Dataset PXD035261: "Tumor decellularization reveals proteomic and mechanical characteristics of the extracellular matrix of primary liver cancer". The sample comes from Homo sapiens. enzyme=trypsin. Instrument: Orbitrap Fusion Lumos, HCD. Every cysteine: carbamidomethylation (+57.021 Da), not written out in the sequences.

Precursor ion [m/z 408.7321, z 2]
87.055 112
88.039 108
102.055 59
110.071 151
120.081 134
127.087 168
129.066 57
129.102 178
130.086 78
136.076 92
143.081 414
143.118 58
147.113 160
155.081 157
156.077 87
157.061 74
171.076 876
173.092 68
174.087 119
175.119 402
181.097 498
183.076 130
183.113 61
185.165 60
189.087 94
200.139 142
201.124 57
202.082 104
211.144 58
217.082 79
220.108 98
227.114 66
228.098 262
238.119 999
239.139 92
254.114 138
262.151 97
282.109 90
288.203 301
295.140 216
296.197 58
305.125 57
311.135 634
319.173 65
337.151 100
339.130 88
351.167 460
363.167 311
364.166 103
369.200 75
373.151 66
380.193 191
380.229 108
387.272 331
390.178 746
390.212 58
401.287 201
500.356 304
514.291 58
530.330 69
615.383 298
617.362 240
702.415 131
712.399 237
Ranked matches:
#1 NSDIVIR: 90%
#2 NSDLVIR: 5%
These differ only by I and L, which have the same mass.
Modified residues: none
Molecular formula: C34H61N11O12
Monoisotopic mass: 815.4501 Da
Share of listed intensity explained: 18%
Backbone bonds with an ion: 6 of 6
Order not shown by the fragments: none
Peak labels, assuming the first: [(175.119, "y1"), (288.203, "y2"), (387.272, "y3"), (500.356, "y4"), (615.383, "y5"), (702.415, "y6"), (202.082, "b2"), (87.055, "a1"), (174.087, "a2"), (88.039, "immonium D")]